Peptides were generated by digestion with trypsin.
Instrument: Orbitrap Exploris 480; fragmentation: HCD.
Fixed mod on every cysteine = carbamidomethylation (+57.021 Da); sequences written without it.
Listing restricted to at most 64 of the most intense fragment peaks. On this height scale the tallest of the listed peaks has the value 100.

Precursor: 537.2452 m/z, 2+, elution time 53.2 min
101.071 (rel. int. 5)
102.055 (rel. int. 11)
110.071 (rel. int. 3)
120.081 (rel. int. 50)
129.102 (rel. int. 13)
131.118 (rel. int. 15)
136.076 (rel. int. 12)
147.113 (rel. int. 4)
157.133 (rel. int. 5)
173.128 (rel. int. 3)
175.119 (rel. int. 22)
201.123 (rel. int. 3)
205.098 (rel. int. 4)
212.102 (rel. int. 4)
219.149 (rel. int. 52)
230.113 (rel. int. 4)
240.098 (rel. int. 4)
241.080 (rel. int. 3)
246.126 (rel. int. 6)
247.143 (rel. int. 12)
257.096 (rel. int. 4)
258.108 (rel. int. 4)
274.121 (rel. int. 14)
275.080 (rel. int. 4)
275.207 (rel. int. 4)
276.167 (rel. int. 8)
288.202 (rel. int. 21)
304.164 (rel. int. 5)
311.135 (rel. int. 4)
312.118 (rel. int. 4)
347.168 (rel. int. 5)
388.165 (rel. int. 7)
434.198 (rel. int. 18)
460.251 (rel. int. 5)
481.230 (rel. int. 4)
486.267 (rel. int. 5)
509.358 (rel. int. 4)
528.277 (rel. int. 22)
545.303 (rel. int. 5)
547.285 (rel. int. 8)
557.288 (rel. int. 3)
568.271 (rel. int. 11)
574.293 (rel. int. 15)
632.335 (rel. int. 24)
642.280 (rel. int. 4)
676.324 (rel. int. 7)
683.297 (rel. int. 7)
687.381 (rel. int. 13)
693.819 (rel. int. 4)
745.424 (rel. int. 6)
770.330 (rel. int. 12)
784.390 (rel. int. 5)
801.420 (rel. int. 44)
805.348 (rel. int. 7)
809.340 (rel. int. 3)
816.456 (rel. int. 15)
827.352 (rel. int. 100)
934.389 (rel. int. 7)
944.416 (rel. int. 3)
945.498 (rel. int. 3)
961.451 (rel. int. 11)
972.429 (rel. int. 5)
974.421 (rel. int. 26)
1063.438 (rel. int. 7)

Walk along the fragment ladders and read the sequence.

Since the precursor at m/z 537.2452 has charge 2+, its neutral mass is 1072.476 Da.

y ions, from the C-terminus, starting at water plus a proton (19.018):
y1 175.119: +156.101 = R
y2 276.167: +101.048 = T
y4 568.271: +292.104 = tentatively E + Y, order unknown
y5 683.297: +115.026 = D
y6 770.330: +87.033 = S
y7 827.352: +57.022 = G
y8 974.421: +147.069 = F
MH+ minus the last y ion: 99.06 = V

b series | from N-terminus | start H+ (1.007):
b2 247.143: +246.136 = tentatively F + V, order unknown
b3 304.164: +57.021 = G

These singly charged ions give only part of the sequence: VFGSD<292.104>TR.

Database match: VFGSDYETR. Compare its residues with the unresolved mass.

292.104 = YE (calculated 292.106)
Whole peptide: calculated 1072.483 Da, measured 1072.476.

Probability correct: 0.90
Annotation:
mz,ion
175.119,y1
276.167,y2
568.271,y4
683.297,y5
770.330,y6
827.352,y7
974.421,y8
247.143,b2
304.164,b3
809.340,y7-H2O
219.149,a2
205.098,FG internal
102.055,imm. E
120.081,imm. F
136.076,imm. Y